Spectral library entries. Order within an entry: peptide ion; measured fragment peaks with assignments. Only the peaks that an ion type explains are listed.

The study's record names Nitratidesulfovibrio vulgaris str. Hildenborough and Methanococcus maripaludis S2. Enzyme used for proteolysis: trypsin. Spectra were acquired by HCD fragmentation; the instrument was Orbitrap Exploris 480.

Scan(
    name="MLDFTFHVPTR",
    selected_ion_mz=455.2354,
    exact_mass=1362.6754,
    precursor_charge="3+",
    data=[(217.138, 100, "a2"), (373.221, 96, "y3"), (104.053, 87, "imm. M"), (609.351, 63, "y5"), (472.290, 54, "y4"), (560.285, 52, "y9++"), (756.419, 37, "y6"), (120.081, 36, "imm. F"), (502.772, 32, "y8++"), (616.828, 30, "y10++"), (857.466, 27, "y7"), (235.108, 24, "DF-CO internal"), (305.178, 22, "y5++"), (110.072, 20, "imm. H"), (429.238, 20, "y7++"), (378.713, 18, "y6++"), (175.119, 13, "y1"), (364.151, 13, "DFT internal"), (346.141, 11, "DFT-H2O internal"), (263.103, 11, "DF internal"), (245.133, 11, "b2"), (229.120, 10, "LD internal"), (1004.534, 8, "y8"), (356.194, 7, "y3-NH3"), (477.236, 7, "LDFT internal"), (551.280, 7, "y9-H2O++"), (221.130, 5, "FT-CO internal"), (237.136, 5, "HV internal"), (201.125, 5, "LD-CO internal"), (1119.559, 5, "y9"), (420.234, 5, "y7-H2O++"), (493.765, 5, "y8-H2O++"), (285.136, 5, "FH internal"), (360.159, 5, "b3"), (386.185, 4, "TFH internal"), (376.189, 4, "LDF internal"), (231.113, 4, "FT-H2O internal"), (485.253, 4, "TFHV internal"), (608.278, 3, "b5"), (249.125, 3, "FT internal"), (607.823, 3, "y10-H2O++")]
)
Probability: 0.99